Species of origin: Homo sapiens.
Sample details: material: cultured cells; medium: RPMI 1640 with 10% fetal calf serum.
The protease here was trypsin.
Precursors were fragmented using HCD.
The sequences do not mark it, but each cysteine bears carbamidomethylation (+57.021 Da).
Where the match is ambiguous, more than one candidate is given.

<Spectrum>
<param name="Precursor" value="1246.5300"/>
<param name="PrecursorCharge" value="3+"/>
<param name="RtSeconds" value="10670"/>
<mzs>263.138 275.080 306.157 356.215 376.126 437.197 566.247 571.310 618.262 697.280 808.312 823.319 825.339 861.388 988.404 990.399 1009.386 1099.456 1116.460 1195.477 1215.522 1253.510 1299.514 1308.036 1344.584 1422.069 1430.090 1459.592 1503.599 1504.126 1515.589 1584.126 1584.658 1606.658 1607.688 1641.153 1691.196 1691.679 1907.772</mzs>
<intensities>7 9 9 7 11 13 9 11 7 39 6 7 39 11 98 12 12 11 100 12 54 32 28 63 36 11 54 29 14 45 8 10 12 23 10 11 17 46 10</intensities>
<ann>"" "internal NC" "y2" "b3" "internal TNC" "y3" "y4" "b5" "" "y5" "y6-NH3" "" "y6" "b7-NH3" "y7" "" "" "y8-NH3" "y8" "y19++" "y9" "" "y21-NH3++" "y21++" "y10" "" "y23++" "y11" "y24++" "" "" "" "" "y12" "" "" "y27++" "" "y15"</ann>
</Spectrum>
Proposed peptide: LEITNCFPFPQHTEDDADFDEVQYQMEMMR picked at isotope +1, highly likely, 85%
PTMs: only the fixed ones
Chemical formula: C161H234N40O55S4
Theoretical neutral mass: 3735.5626 Da
Intensity explained: 76%
Bond coverage: 18 of 29
Organism: Homo sapiens
Neutral mass: 3736.568 Da (M+1 peak)
Order not fixed by the main ion series: L1-I3, T4-N5, P8-F9, P10-Q11, H12-D15, D16-D18, M29-R30